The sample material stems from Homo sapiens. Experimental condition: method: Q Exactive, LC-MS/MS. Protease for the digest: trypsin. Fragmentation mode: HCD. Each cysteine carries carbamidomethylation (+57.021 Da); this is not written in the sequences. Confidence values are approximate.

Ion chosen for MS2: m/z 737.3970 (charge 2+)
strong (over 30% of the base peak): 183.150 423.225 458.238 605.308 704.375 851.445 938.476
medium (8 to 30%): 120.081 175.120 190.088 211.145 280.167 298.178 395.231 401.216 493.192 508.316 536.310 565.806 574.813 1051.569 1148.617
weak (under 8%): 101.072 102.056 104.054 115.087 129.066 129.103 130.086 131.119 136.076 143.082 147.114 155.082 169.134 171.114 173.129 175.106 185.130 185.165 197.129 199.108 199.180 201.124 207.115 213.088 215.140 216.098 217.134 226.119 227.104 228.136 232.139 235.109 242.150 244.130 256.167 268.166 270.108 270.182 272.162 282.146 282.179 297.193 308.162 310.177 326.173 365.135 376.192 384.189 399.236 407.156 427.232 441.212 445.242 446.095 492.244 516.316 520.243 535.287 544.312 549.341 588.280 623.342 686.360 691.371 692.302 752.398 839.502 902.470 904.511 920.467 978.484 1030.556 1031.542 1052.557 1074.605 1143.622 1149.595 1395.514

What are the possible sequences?
(pyro)-QTLPLSFVFGPER
Confidence: 99%

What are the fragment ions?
[(101.07, "immonium Q"), (102.06, "immonium E"), (120.08, "immonium F"), (155.08, "GP internal"), (173.13, "LS-CO internal"), (175.12, "y1"), (183.15, "LP-CO internal"), (197.13, "TL-H2O internal"), (199.11, "PE-CO internal"), (201.12, "LS internal"), (207.12, "SF-CO internal"), (211.15, "LP internal"), (213.09, "b2"), (215.14, "TL internal"), (227.10, "PE internal"), (235.11, "SF internal"), (298.18, "a3"), (308.16, "b3-H2O"), (326.17, "b3"), (384.19, "y3-NH3"), (395.23, "a4"), (401.22, "y3"), (423.23, "b4"), (441.21, "y4-NH3"), (458.24, "y4"), (508.32, "a5"), (536.31, "b5"), (544.31, "PLSFV internal"), (565.81, "y10-H2O++"), (574.81, "y10++"), (588.28, "y5-NH3"), (605.31, "y5"), (623.34, "b6"), (686.36, "y6-H2O"), (704.38, "y6"), (752.40, "b7-H2O"), (851.45, "y7"), (920.47, "y8-H2O"), (938.48, "y8"), (1051.57, "y9"), (1148.62, "y10")]

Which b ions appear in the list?
b2, b3, b4, b5 and b6.